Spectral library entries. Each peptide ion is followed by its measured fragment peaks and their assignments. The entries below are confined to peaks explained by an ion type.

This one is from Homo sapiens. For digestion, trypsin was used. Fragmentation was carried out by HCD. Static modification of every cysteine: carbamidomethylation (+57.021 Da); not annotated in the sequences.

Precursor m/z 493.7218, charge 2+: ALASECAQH
1) [110.071, 0.382] = H immonium
2) [133.043, 0.056] = C(cam) immonium
3) [156.077, 0.292] = y1
4) [157.134, 1.000] = a2
5) [159.076, 0.052] = internal-AS
6) [185.129, 0.473] = b2
7) [217.081, 0.035] = internal-SE
8) [266.126, 0.081] = y2-H2O
9) [267.107, 0.155] = y2-NH3
10) [284.133, 0.061] = y2
11) [355.173, 0.092] = y3
12) [357.142, 0.043] = y6-H2O++
13) [360.133, 0.104] = internal-CAQ
14) [448.152, 0.130] = internal-ASEC
15) [515.203, 0.139] = y4
16) [731.276, 0.151] = y6
17) [784.309, 0.040] = y7-H2O
18) [802.315, 0.262] = y7
Reliability: 99%

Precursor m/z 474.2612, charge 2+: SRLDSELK
1) [129.102, 0.429] = y1-H2O
2) [130.086, 0.444] = y1-NH3
3) [147.113, 0.500] = y1
4) [199.072, 0.013] = internal-SE-H2O
5) [217.082, 0.031] = internal-SE
6) [227.114, 0.101] = b2-NH3
7) [229.118, 0.011] = internal-LD
8) [242.187, 0.033] = y2-H2O
9) [244.140, 0.038] = b2
10) [260.197, 0.228] = y2
11) [335.662, 0.018] = b6-H2O++
12) [340.197, 0.015] = b3-NH3
13) [357.225, 0.014] = b3
14) [455.225, 0.022] = b4-NH3
15) [465.256, 0.017] = precursor-H2O++
16) [472.251, 0.249] = b4
17) [476.271, 0.038] = y4
18) [531.288, 0.025] = a5
19) [541.272, 0.058] = b5-H2O
20) [559.283, 0.195] = b5
21) [591.297, 0.018] = y5
22) [660.330, 0.430] = a6
23) [670.314, 0.063] = b6-H2O
24) [688.325, 1.000] = b6
25) [704.383, 0.037] = y6
26) [773.415, 0.249] = a7
27) [801.410, 0.162] = b7
Reliability: 99%

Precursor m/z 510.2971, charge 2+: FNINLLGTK
1) [120.081, 1.000] = F immonium
2) [129.102, 0.108] = y1-H2O
3) [130.087, 0.041] = y1-NH3
4) [147.113, 0.096] = y1
5) [234.125, 0.028] = a2
6) [245.094, 0.068] = b2-NH3
7) [262.118, 0.131] = b2
8) [305.180, 0.088] = y3
9) [341.219, 0.047] = internal-INL
10) [418.266, 0.103] = y4
11) [531.352, 0.061] = y5
12) [645.394, 0.110] = y6
13) [758.476, 0.072] = y7
14) [855.495, 0.040] = y8-NH3
15) [872.515, 0.054] = y8
Reliability: 99%

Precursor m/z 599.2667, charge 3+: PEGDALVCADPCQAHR
1) [110.071, 0.031] = H immonium
2) [133.043, 0.287] = C(cam) immonium
3) [175.119, 0.183] = y1
4) [187.071, 0.020] = internal-EG
5) [199.108, 0.144] = a2
6) [204.080, 0.048] = internal-CA-CO
7) [227.103, 0.116] = b2
8) [230.095, 0.039] = internal-PC-CO
9) [232.075, 0.070] = internal-CA
10) [244.093, 0.086] = internal-GDA
11) [258.091, 0.044] = internal-PC
12) [260.107, 0.035] = internal-VC
13) [284.087, 0.020] = internal-EGD-H2O
14) [284.125, 0.061] = b3
15) [295.149, 0.025] = y2-NH3
16) [302.099, 0.020] = internal-EGD
17) [312.179, 0.066] = y2
18) [336.156, 0.026] = y5++
19) [347.102, 0.158] = internal-CAD
20) [357.177, 0.055] = internal-GDAL
21) [373.134, 0.030] = internal-EGDA
22) [381.140, 0.034] = b4-H2O
23) [383.216, 0.079] = y3
24) [384.682, 0.264] = y6++
25) [386.147, 0.028] = internal-PCQ
26) [399.151, 0.217] = b4
27) [442.195, 0.065] = y7++
28) [446.169, 0.023] = internal-VCAD
29) [452.177, 0.040] = b5-H2O
30) [470.189, 0.161] = b5
31) [511.274, 0.126] = y4
32) [555.278, 0.196] = a6
33) [557.730, 0.026] = y9++
34) [565.264, 0.034] = b6-H2O
35) [583.273, 0.321] = b6
36) [594.244, 0.032] = internal-PCQAH
37) [671.305, 0.195] = y5
38) [682.342, 0.108] = b7
39) [751.336, 0.089] = y6-NH3
40) [768.357, 1.000] = y6
41) [883.384, 0.109] = y7
42) [954.422, 0.101] = y8
43) [1028.430, 0.025] = b10
44) [1114.452, 0.173] = y9
45) [1213.523, 0.056] = y10
Reliability: 99%